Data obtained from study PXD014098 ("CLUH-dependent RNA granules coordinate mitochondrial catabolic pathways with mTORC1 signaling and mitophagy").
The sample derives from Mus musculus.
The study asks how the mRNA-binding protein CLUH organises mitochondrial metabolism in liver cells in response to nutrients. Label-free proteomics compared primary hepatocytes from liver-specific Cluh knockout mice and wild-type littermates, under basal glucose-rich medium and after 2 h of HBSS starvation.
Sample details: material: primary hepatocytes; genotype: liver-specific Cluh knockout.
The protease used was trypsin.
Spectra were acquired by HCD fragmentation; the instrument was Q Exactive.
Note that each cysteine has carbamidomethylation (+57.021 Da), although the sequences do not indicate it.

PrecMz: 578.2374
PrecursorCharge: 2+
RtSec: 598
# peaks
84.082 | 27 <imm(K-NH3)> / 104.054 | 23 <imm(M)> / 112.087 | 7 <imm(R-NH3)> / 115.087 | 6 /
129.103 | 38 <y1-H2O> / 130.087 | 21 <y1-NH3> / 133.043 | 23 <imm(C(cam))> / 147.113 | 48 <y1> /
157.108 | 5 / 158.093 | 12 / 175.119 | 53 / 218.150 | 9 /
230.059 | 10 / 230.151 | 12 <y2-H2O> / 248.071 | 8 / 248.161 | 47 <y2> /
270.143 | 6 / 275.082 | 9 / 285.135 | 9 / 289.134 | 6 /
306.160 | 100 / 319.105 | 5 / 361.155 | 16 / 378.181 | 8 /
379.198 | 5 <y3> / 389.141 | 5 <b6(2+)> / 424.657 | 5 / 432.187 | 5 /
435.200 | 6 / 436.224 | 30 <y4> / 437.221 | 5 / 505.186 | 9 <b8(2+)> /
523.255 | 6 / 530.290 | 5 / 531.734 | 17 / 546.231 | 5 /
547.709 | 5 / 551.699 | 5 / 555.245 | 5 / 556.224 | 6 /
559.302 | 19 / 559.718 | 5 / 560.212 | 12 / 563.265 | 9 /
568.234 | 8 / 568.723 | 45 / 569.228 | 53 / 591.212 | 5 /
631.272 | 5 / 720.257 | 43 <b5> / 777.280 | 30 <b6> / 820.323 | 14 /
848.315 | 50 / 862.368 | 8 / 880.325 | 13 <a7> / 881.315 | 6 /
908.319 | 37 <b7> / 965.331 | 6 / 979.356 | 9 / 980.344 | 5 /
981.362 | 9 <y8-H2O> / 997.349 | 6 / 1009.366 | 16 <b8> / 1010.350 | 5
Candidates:
1. RCCQDGMTK, confident
Modified residues: only the fixed ones
Formula: C42H74N16O16S3
Theoretical neutral mass: 1154.4631 Da
Precursor mass error: -2.5 ppm
Share of listed intensity explained: 42%
Cleavages seen: 4 of 8
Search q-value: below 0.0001
Precursor neutral mass: 1154.460 Da